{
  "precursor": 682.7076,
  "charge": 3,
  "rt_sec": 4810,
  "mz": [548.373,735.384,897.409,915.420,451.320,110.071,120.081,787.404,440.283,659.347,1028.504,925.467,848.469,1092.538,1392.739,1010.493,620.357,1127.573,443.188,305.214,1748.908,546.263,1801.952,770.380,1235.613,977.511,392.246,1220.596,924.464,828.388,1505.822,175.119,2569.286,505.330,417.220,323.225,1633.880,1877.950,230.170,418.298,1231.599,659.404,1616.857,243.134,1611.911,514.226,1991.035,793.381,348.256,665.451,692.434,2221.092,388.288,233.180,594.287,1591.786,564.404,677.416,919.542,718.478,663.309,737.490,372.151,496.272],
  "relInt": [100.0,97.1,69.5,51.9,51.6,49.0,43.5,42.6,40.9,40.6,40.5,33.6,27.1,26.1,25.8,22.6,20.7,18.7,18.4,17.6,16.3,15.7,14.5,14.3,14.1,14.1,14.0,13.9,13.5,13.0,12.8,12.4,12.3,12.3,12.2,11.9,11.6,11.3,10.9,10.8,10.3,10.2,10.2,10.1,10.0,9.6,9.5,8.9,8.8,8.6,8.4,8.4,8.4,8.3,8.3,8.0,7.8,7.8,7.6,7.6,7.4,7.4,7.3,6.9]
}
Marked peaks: y1 +K[+304.2071] 451.320; y2 +P 548.373; y3 +E 677.416; y5 +LE 919.542; b2 +[+304.2071]-EC[+57.0215] 594.287; b4 +SF 828.388; b5 +S 915.420; b6 +L 1028.504; b7 +V 1127.573; y3-H2O 659.404; b3-H2O 663.309; b5-H2O 897.409; b6-H2O 1010.493; imm. F 120.081; intact tag 305.214
Interpretation: [+304.2071]-EC[+57.0215]SFSLVLEEPK[+304.2071] (confident)
Mods: a TMTpro tag on the N-terminus, carbamidomethylation on C2 and a TMTpro tag on K12; Molecular formula: C79[13C]14H150N16[15N]4O28S; Error: +0.5 ppm; Matched intensity: 36%; Cleavages seen: 8 of 11; Precursor neutral mass: 2045.101 Da; Order not shown by the fragments: E1-C2, S3-F4, L8-E9

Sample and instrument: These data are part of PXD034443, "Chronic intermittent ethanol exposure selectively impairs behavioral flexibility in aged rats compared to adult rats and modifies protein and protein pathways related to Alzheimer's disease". organism=Rattus norvegicus. Sample details: material: hippocampus; time: aged (70 weeks old at start); tmt mix: ethanol gavage and water gavage rats; fraction: 23. Digestion protease: trypsin. Measured on Q Exactive HF.